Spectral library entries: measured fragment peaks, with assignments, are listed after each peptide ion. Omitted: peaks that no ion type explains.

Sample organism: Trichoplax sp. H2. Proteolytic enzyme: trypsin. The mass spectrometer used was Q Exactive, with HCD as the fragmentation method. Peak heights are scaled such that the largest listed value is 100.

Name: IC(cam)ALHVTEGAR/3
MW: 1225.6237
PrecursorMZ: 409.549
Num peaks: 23
72.081 13 immonium V
84.045 1 immonium E-H2O
86.097 100 immonium L/I
110.072 22 immonium H
112.087 1 immonium R-NH3
133.043 2 immonium C(cam)
158.093 1 y1-NH3
175.119 12 y1
204.080 6 int. C(cam)A-CO
209.139 5 int. HV-CO
223.156 2 int. LH-CO
232.076 10 int. C(cam)A
237.135 4 int. HV
251.149 3 int. LH
303.177 5 y3
322.188 2 int. ALH
345.161 5 b3
385.200 12 y7^2
441.741 1 y8^2
482.219 1 int. C(cam)ALH
533.268 11 y5
548.276 2 y10-H2O^2
632.333 5 y6
Match probability: 99%

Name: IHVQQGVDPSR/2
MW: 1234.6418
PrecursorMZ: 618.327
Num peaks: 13
86.097 5 immonium L/I
110.071 20 immonium H
175.119 17 y1
223.155 18 a2
228.134 6 int. VQ
251.150 89 b2
350.219 31 b3
359.203 100 y3
561.785 16 y10^2
762.414 5 b7
877.439 18 b8
886.434 23 y8
985.498 38 y9
Match probability: 99%